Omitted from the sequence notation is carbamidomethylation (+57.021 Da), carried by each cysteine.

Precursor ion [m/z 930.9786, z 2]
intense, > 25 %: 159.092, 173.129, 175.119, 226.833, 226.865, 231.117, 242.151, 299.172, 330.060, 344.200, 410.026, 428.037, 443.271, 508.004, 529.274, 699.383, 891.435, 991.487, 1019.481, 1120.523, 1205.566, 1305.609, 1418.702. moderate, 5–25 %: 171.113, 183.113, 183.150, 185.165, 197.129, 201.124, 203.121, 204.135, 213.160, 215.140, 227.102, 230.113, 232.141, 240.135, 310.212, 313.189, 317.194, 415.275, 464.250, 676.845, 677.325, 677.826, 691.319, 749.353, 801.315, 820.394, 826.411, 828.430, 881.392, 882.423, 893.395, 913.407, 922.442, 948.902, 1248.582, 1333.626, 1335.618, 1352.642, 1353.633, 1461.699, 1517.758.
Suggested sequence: MVLVLGQEYEGLPDAAR
Confidence: 0.99
Mass error: -1.3 ppm; Intensity explained: 34%; Bond coverage: 12 of 16; Protein: Uncharacterized tRNA/rRNA methyltransferase YfiF (yfiF, P0AGJ6); Organism: Escherichia coli
Peak annotations: 1305.609 y12, 344.200 b3, 1418.702 y13, 231.117 b2, 529.274 y5, 175.119 y1, 991.487 y9, 699.383 y7, 1120.523 y10, 443.271 b4, 299.172 int(LGQ), 203.121 a2, 828.430 y8, 1248.582 y11, 317.194 y3, 1517.758 y14, 415.275 a4

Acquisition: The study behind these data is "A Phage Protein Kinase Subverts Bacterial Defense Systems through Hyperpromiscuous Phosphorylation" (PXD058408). Sampled organism(s): Escherichia coli. Experimental condition: material: cells. The protein sample was treated with trypsin for digestion. For these spectra the fragmentation method was HCD.